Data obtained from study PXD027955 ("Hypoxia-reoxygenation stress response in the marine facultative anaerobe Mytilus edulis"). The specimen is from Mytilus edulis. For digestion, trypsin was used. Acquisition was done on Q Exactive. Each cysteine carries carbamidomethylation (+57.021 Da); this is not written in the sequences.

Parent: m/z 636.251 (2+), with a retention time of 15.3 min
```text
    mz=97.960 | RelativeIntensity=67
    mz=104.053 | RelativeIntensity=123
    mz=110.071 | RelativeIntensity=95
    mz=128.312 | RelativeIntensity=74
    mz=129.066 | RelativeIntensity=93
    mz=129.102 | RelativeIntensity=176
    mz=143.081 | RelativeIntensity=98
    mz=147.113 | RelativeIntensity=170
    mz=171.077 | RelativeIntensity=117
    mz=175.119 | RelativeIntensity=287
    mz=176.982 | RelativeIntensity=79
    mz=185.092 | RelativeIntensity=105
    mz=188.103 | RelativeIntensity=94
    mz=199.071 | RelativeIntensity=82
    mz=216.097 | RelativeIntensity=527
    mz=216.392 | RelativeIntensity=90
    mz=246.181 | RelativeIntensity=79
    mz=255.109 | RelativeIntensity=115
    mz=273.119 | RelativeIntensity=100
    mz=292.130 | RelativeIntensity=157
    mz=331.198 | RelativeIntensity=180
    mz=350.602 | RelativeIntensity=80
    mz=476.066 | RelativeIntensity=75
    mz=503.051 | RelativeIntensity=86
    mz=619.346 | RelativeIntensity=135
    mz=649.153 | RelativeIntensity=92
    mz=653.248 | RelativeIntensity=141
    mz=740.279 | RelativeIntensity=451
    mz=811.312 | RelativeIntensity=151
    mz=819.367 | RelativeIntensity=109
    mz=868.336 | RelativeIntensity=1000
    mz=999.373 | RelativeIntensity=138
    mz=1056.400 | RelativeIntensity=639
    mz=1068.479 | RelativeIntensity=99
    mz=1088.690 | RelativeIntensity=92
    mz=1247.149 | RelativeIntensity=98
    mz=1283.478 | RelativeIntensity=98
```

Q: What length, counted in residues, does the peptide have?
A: The peptide has 12 residues.

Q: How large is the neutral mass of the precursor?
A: From (m/z − 1.00728) × 2 we get 1270.487 Da.

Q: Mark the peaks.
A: 175.12: y1, 653.25: y5, 740.28: y6, 811.31: y7, 868.34: y8, 999.37: y9, 1056.40: y10, 216.10: b2, 273.12: b3, 199.07: b2-NH3, 255.11: b3-H2O, 188.10: a2, 129.07: GA internal, 104.05: imm M

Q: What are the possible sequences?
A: NTGMGASSCCAR, 0.99